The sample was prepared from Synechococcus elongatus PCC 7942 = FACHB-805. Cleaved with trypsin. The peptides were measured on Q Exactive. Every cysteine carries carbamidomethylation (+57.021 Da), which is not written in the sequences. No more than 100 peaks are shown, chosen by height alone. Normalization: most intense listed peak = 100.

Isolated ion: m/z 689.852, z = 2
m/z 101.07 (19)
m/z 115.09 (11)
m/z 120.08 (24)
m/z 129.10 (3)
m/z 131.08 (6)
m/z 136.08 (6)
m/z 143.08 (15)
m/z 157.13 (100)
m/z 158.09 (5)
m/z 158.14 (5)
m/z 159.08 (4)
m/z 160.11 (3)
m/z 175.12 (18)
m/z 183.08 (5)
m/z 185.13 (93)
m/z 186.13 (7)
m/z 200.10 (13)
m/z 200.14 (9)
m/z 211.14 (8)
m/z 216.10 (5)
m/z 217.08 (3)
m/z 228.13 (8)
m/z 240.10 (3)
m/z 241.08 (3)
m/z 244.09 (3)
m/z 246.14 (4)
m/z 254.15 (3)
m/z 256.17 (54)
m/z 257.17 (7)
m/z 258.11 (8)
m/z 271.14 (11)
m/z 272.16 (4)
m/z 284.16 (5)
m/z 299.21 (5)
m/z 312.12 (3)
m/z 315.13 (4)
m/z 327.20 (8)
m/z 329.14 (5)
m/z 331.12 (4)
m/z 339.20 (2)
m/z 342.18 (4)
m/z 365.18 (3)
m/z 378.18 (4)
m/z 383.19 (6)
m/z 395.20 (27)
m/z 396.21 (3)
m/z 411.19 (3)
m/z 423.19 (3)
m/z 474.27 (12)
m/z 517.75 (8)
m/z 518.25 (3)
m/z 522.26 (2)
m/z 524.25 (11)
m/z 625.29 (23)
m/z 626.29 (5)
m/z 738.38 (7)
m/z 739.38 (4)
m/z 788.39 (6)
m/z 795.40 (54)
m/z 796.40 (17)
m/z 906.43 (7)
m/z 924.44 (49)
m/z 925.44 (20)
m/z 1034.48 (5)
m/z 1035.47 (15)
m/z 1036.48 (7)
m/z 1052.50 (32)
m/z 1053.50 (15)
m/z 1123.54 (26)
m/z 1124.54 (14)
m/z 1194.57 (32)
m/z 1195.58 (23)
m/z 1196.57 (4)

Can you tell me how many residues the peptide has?
It has 13 residues.

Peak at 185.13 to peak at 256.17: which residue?
The step is 71.04; alanine (A) has residue mass 71.04 and matches it.

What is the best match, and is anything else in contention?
{"AIAAQEGLTEGYR": "very high"}

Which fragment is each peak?
101.07	Q immonium
115.09	AA-CO internal
136.08	Y immonium
143.08	AA internal
157.13	a2
158.09	y1-NH3
158.14	a2 iso1
175.12	y1
185.13	b2
186.13	b2 iso1
200.10	AQ internal
240.10	QE-H2O internal
254.15	GLT-H2O internal
256.17	b3
257.17	b3 iso1
258.11	QE internal
271.14	AAQ internal
272.16	GLT internal
299.21	a4
315.13	QEG internal
327.20	b4
329.14	AQE internal
378.18	y3-NH3
395.20	y3
396.21	y3 iso1
517.75	y9-H2O++
518.25	y9-H2O++ iso1
524.25	y4
625.29	y5
626.29	y5 iso1
738.38	y6
739.38	y6 iso1
795.40	y7
796.40	y7 iso1
906.43	y8-H2O
924.44	y8
925.44	y8 iso1
1034.48	y9-H2O
1035.47	y9-NH3
1036.48	y9-NH3 iso1
1052.50	y9
1053.50	y9 iso1
1123.54	y10
1124.54	y10 iso1
1194.57	y11
1195.58	y11 iso1
1196.57	y11 iso2

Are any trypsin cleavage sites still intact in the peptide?
None.

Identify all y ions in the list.
y1, y3, y4, y5, y6, y7, y8, y9, y10 and y11.

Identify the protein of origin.
Uncharacterized HIT-like protein Synpcc7942_1390 (Synpcc7942_1390, P32084), residues 71 to 83 (not unique: other genes encoding it, 1).

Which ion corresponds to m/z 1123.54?
m/z 1123.54 represents y10, namely the last 10 residues (AQEGLTEGYR), charge 1+.